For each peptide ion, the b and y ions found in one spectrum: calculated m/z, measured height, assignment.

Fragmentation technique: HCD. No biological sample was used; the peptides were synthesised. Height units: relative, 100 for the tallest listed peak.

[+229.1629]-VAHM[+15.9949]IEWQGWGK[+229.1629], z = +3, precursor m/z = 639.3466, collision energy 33
1. peak 269.171 23 b3 2+
2. peak 310.192 2 y3 2+
3. peak 329.239 3 b1
4. peak 342.689 79 b4 2+
5. peak 376.276 11 y1
6. peak 399.231 30 b5 2+
7. peak 400.276 7 b2
8. peak 402.732 2 y5 2+
9. peak 433.297 62 y2
10. peak 463.752 100 b6 2+
11. peak 495.772 2 y6 2+
12. peak 537.335 20 b3
13. peak 556.792 22 b7 2+
14. peak 616.835 1 y8 2+
15. peak 619.377 28 y3
16. peak 620.821 22 b8 2+
17. peak 649.332 19 b9 2+
18. peak 676.398 99 y4
19. peak 684.370 9 b4
20. peak 797.454 6 b5
21. peak 804.457 22 y5
22. peak 926.497 13 b6
23. peak 990.536 17 y6
24. peak 1112.576 2 b7
25. peak 1119.578 7 y7
26. peak 1232.662 2 y8

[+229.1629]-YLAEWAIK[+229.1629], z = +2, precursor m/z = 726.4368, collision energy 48
1. peak 376.276 54 y1
2. peak 393.234 100 b1
3. peak 489.360 23 y2
4. peak 506.318 51 b2
5. peak 560.397 16 y3
6. peak 577.355 36 b3
7. peak 706.397 45 b4
8. peak 746.476 6 y4
9. peak 875.519 2 y5
10. peak 892.477 9 b5
11. peak 946.556 2 y6
12. peak 963.514 6 b6

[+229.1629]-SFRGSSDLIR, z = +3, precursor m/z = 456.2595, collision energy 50
1. peak 175.119 100 y1
2. peak 288.203 14 y2
3. peak 310.690 6 b3 2+
4. peak 317.202 58 b1
5. peak 339.200 4 b4 2+
6. peak 382.716 2 b5 2+
7. peak 401.287 36 y3
8. peak 426.232 5 b6 2+
9. peak 464.271 20 b2
10. peak 483.746 32 b7 2+
11. peak 516.314 7 y4
12. peak 603.346 22 y5
13. peak 690.378 4 y6
14. peak 747.400 18 y7
15. peak 851.457 1 b6
16. peak 966.484 3 b7

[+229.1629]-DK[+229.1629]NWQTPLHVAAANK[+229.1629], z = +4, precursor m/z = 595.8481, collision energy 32
1. peak 345.197 2 b1
2. peak 376.276 7 y1
3. peak 408.753 2 b3 2+
4. peak 470.282 5 y7 2+
5. peak 490.319 20 y2
6. peak 501.792 3 b4 2+
7. peak 526.965 71 b9 3+
8. peak 559.987 25 b10 3+
9. peak 560.312 23 y13 3+
10. peak 561.356 27 y3
11. peak 565.822 9 b5 2+
12. peak 575.351 1 y9 2+
13. peak 583.666 28 b11 3+
14. peak 607.346 20 b12 3+
15. peak 616.345 30 b6 2+
16. peak 631.025 3 b13 3+
17. peak 632.393 36 y4
18. peak 664.872 4 b7 2+
19. peak 669.039 2 b14 3+
20. peak 703.430 60 y5
21. peak 721.414 100 b8 2+
22. peak 789.943 13 b9 2+
23. peak 802.498 14 y6
24. peak 939.557 1 y7

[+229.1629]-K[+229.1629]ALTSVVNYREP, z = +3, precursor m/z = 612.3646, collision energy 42
1. peak 116.071 40 y1
2. peak 294.218 54 b1 2+
3. peak 329.736 74 b2 2+
4. peak 386.278 42 b3 2+
5. peak 401.214 8 y3
6. peak 436.802 51 b4 2+
7. peak 480.318 100 b5 2+
8. peak 529.852 91 b6 2+
9. peak 564.278 10 y4
10. peak 579.387 43 b7 2+
11. peak 587.428 26 b1
12. peak 636.408 44 b8 2+
13. peak 678.321 17 y5
14. peak 717.940 13 b9 2+
15. peak 777.389 39 y6
16. peak 876.457 12 y7
17. peak 963.489 19 y8
18. peak 1064.537 21 y9
19. peak 1248.658 14 y11

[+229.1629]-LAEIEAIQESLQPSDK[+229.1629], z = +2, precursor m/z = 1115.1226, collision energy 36
1. peak 343.254 32 b1
2. peak 376.276 79 y1
3. peak 414.291 23 b2
4. peak 491.303 9 y2
5. peak 543.334 61 b3
6. peak 578.335 4 y3
7. peak 656.418 24 b4
8. peak 675.387 100 y4
9. peak 785.461 42 b5
10. peak 787.417 2 y12 2+
11. peak 803.446 7 y5
12. peak 856.498 39 b6
13. peak 916.530 4 y6
14. peak 969.582 19 b7
15. peak 1003.562 8 y7
16. peak 1097.640 8 b8
17. peak 1132.605 4 y8
18. peak 1226.683 6 b9
19. peak 1260.663 3 y9
20. peak 1313.715 4 b10
21. peak 1373.747 2 y10
22. peak 1444.785 1 y11

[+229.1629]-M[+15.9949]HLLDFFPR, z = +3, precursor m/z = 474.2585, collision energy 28
1. peak 175.119 3 y1
2. peak 257.636 46 b2 2+
3. peak 272.172 10 y2
4. peak 283.658 1 y4 2+
5. peak 314.178 77 b3 2+
6. peak 370.720 19 b4 2+
7. peak 377.206 5 b1
8. peak 397.713 3 y6 2+
9. peak 419.240 16 y3
10. peak 428.233 37 b5 2+
11. peak 454.255 3 y7 2+
12. peak 501.768 5 b6 2+
13. peak 514.265 100 b2
14. peak 522.785 2 y8 2+
15. peak 566.309 48 y4
16. peak 627.349 11 b3
17. peak 681.336 86 y5
18. peak 794.420 57 y6
19. peak 907.504 4 y7

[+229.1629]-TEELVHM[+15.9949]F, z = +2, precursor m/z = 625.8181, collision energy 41
1. peak 166.086 2 y1
2. peak 313.122 4 y2
3. peak 331.218 4 b1
4. peak 450.181 3 y3
5. peak 460.260 11 b2
6. peak 469.761 4 b6 2+
7. peak 589.303 81 b3
8. peak 702.387 100 b4
9. peak 801.456 61 b5